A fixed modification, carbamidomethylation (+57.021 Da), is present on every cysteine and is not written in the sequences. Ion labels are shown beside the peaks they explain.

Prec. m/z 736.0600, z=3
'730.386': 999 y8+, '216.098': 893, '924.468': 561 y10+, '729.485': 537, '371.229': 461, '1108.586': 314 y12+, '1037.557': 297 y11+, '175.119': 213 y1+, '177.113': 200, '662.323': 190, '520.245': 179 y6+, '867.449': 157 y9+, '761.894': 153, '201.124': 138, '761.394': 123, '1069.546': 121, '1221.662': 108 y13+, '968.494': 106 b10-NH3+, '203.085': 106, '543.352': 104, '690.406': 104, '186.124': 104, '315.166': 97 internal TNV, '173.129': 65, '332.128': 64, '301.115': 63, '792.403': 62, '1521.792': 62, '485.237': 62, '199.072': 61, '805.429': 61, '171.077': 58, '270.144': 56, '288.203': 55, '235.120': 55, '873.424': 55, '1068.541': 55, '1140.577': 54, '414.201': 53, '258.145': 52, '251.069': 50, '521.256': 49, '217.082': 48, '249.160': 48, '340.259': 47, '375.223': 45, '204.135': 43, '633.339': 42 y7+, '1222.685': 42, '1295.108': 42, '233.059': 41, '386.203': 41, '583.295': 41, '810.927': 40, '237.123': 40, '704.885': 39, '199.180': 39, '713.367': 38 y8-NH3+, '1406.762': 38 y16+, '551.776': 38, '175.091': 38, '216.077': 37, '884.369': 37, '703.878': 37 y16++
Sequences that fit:
- (+43.01)-ISKTNVNGGAIALGHPLGGSGSR, probability 85%
- none of these, probability 15%
Modifications: carbamylation on the N-terminus | Elemental formula: C92H156N32O31 | Explained intensity: 39% | From protein: 3-ketoacyl-CoA thiolase, mitochondrial (ACAA2, P42765) | Taxon: Homo sapiens | Neutral mass: 2205.158 Da | Order taken from the database: I1-N7, G8-A10, G18-S22

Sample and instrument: Taxon: Homo sapiens. Sample details: material: colon mucosa biopsy (sigmoid); clinical group: healthy control; method: nanoLC C18, Q Exactive Plus, positive DDA, label-free. The method of fragmentation was HCD.